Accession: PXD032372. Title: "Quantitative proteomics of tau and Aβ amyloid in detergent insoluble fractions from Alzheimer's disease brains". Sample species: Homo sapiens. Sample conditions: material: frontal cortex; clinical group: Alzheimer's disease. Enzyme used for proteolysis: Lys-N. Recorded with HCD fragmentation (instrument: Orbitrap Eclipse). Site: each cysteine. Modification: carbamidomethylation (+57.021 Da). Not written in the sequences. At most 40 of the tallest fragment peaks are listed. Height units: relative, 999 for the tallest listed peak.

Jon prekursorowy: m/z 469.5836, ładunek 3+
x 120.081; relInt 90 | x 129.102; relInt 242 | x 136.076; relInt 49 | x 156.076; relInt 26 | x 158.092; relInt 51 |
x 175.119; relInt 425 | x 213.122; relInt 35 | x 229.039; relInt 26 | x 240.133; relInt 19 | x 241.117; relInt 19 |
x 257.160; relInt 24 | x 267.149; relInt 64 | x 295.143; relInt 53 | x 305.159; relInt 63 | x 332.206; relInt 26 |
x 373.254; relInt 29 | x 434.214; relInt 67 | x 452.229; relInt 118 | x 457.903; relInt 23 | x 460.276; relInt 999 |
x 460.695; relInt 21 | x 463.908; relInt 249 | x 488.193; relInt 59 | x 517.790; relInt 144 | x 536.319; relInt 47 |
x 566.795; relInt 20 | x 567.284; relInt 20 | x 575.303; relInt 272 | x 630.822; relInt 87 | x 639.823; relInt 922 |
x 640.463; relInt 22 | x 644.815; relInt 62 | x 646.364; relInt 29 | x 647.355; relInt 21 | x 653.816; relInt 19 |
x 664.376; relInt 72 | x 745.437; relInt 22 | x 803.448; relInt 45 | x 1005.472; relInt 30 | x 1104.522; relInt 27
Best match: KEDDVRQYVVR
Probability correct: 99%
Modifications: none
Calculated monoisotopic mass: 1405.7314 Da
Matched intensity: 77%
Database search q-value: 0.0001
Protein's organism: Homo sapiens
Marked peaks:
ion	m/z
y7++	460.276
y10++	639.823
y1	175.119
y9++	575.303
prec-NH3+++	463.908
y8++	517.790
y10-H2O++	630.822
y5	664.376
b4	488.193
y1-NH3	158.092
imm Y	136.076
y4	536.319
y6-NH3	803.448
y3	373.254
y2-NH3	257.160
y5-NH3	647.355
y9-NH3++	566.795
b9++	567.284
b2-NH3	241.117
b2-H2O	240.133